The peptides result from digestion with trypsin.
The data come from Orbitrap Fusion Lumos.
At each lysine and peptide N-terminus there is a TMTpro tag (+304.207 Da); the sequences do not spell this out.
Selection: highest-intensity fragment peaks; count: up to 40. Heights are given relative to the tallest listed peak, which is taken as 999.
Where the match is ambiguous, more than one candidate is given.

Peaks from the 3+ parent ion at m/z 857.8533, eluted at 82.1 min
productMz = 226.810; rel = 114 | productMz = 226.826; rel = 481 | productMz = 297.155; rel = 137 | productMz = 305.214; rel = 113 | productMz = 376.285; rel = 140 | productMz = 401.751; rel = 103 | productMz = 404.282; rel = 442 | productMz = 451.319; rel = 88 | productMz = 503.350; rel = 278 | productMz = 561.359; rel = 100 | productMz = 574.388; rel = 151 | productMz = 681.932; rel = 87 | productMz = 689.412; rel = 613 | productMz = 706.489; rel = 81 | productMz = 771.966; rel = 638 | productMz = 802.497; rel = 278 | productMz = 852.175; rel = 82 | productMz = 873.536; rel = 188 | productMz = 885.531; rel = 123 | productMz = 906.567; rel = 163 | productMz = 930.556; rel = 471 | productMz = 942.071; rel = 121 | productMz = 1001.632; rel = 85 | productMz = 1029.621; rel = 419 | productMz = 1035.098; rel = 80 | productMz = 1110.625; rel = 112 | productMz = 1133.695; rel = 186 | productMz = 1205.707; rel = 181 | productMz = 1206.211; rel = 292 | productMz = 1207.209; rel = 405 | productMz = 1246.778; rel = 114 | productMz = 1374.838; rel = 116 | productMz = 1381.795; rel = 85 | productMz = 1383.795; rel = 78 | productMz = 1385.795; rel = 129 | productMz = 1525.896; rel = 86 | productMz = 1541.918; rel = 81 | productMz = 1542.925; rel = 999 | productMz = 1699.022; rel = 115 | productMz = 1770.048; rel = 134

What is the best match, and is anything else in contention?
#1 VVADIAGVPAQINIAEVRK [99%]

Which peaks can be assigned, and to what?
{"297.155": "int PAQ", "305.214": "whole tag", "376.285": "a1", "404.282": "b1", "451.319": "y1", "503.350": "b2", "574.388": "b3", "689.412": "b4", "706.489": "y3", "771.966": "y11++", "802.497": "b5", "852.175": "p-NH3+++", "873.536": "b6", "885.531": "y14++", "906.567": "y5", "930.556": "b7", "942.071": "y15++", "1001.632": "y6-H2O", "1029.621": "b8", "1035.098": "y17++", "1133.695": "y7", "1246.778": "y8", "1374.838": "y9", "1525.896": "y11-NH3", "1542.925": "y11", "1699.022": "y13", "1770.048": "y14"}

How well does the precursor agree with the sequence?
Error in ppm: -0.9 (calculated m/z 857.8541).

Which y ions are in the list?
y1, y3, y5, y7, y8, y9, y11, y13, y14, y15 and y17.

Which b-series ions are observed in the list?
b1, b2, b3, b4, b5, b6, b7 and b8.